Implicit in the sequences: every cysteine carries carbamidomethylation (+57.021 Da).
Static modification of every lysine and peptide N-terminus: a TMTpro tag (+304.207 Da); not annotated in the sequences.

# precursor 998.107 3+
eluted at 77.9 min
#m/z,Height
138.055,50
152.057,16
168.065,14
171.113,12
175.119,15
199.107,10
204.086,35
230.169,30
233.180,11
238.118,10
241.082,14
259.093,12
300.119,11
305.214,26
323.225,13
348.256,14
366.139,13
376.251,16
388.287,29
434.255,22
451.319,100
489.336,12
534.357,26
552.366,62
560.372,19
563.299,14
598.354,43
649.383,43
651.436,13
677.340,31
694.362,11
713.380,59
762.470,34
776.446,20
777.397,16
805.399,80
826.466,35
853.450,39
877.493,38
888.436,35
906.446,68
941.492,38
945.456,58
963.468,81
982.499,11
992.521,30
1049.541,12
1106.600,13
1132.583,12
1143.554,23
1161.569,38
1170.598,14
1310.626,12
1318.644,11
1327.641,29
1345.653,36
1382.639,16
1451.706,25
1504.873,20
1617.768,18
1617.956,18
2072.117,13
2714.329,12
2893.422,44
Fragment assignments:
* 451.319 = y1 +K
* 598.354 = y2 +M(+15.99)
* 713.380 = y3 +D
* 826.466 = y4 +L
* 941.492 = y5 +D
* 1170.598 = y7 +TQ
* 434.255 = b1 +E
* 563.299 = b2 +E
* 677.340 = b3 +N
* 805.399 = b4 +Q
* 906.446 = b5 +T
* 963.468 = b6 +G
* 1161.569 = b8 +PT
* 534.357 = y2-CH4SO
* 649.383 = y3-CH4SO
* 762.470 = y4-CH4SO
* 877.493 = y5-CH4SO
* 1106.600 = y7-CH4SO
* 1451.706 = y10-H3PO4
* 888.436 = b5-H2O
* 945.456 = b6-H2O
* 1143.554 = b8-H2O
* 1345.653 = b10-H3PO4
* 171.113 = internal PT-CO
* 199.107 = internal PT
* 305.214 = whole tag
Sequence: EENQTGPTTT(+79.97)PS(+79.97)DTQDLDM(+15.99)K
Assignment confidence: probable, 85%
Runners-up: EENQTGPTT(+79.97)TPS(+79.97)DTQDLDM(+15.99)K (outside chance, 5%)
Modifications: phosphorylation on T10, phosphorylation on S12 and oxidation on M19
Bond coverage: 13 of 19
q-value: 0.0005
Taxon: Rattus norvegicus
Neutral mass: 2991.299 Da
Order not fixed by the main ion series: P7-T8, T9-D13, T14-Q15

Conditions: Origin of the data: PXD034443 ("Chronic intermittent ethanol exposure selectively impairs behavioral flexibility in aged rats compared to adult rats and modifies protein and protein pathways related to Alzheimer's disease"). The sample derives from Rattus norvegicus. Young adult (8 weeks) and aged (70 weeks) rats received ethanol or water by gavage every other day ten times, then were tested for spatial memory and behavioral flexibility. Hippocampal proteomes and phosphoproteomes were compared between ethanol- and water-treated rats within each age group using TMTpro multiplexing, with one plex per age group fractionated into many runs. Sample details: material: hippocampus; time: aged (70 weeks old at start); extract: phosphopeptide enrichment; tmt mix: ethanol gavage and water gavage rats; fraction: 11. Peptides were generated by digestion with trypsin. Note that the instrument was Q Exactive HF.